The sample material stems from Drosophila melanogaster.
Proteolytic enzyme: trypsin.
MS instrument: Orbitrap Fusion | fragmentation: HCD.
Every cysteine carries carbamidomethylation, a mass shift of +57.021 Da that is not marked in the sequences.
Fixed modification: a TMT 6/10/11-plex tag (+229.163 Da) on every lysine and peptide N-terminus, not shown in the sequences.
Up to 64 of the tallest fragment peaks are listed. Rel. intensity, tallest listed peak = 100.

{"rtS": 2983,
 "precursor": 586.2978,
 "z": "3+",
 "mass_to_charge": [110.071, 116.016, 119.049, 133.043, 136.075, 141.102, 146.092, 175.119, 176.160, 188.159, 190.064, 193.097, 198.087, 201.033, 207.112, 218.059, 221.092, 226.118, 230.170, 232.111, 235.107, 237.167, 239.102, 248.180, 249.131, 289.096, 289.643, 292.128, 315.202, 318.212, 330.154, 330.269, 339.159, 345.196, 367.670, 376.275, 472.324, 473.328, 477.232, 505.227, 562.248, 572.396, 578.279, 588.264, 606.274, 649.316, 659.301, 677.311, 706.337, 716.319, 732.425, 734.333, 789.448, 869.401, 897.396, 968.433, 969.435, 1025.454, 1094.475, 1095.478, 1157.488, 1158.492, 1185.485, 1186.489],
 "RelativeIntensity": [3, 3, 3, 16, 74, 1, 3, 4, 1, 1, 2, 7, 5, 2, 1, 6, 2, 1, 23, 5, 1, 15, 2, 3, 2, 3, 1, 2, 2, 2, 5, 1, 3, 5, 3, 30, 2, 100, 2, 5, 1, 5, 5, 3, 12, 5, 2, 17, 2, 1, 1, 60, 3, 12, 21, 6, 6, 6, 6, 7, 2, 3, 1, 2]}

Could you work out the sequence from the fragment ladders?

The neutral mass of the precursor (m/z 586.2978, 3+) is 1755.872 Da.

Beginning at water plus a proton (19.018), read the y ions from the C-terminus:
y1 376.275: +357.257 = K(+229.16)
y2 473.328: +97.053 = P
y3 572.396: +99.068 = V
y4 732.425: +160.029 = C(+57.02)
y5 789.448: +57.023 = G
From the final y ion to the whole peptide (MH+): 967.43 = a gap of unknown composition

In the b series, reading runs from the N-terminus and begins at a proton (1.007):
b1 345.196: +344.189 = maybe D, after taking off the terminal +229.16
b2 505.227: +160.031 = C(+57.02)
b3 606.274: +101.047 = T
b4 677.311: +71.037 = A
b5 734.333: +57.022 = G
b6 897.396: +163.063 = Y
b7 968.433: +71.037 = A
b8 1025.454: +57.021 = G
b9 1185.485: +160.031 = C(+57.02)
What is left from the last b ion to MH+ less water: 553.38 = a gap of unknown composition

These singly charged ions give only part of the sequence: (344.189 Da)CTAGYAGCVPK.

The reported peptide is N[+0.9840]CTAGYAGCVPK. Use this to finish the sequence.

- [+229.1629]-N[+0.9840]: calculated 344.190, observed 344.189
Calculated mass 1755.869 Da; observed 1755.872 Da.

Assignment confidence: very strong, 99%
Fragment annotation:
| m/z | ion |
|---|---|
| 473.328 | y2+ |
| 136.075 | imm Y |
| 734.333 | b5+ |
| 376.275 | y1+ |
| 230.170 | whole tag |
| 897.396 | b6+ |
| 677.311 | b4+ |
| 133.043 | imm C(cam) |
| 237.167 | y2++ |
| 869.401 | a6+ |
| 606.274 | b3+ |
| 193.097 | internal GY-CO |
| 969.435 | b7+ 13C |
| 1025.454 | b8+ |
| 218.059 | internal GC |
| 968.433 | b7+ |
| 345.196 | b1+ |
| 572.396 | y3+ |
| 505.227 | b2+ |
| 578.279 | a3+ |
| 649.316 | a4+ |
| 588.264 | b3-H2O+ |
| 789.448 | y5+ |
| 289.096 | internal AGC |
| 706.337 | a5+ |
| 1157.488 | a9+ |
| 477.232 | a2+ |
| 221.092 | internal GY |
| 190.064 | internal GC-CO |
| 292.128 | internal AGY |
| 1186.489 | b9+ 13C |
| 659.301 | b4-H2O+ |
| 235.107 | internal YA |
| 732.425 | y4+ |
| 207.112 | internal YA-CO |
| 1185.485 | b9+ |
| 716.319 | b5-H2O+ |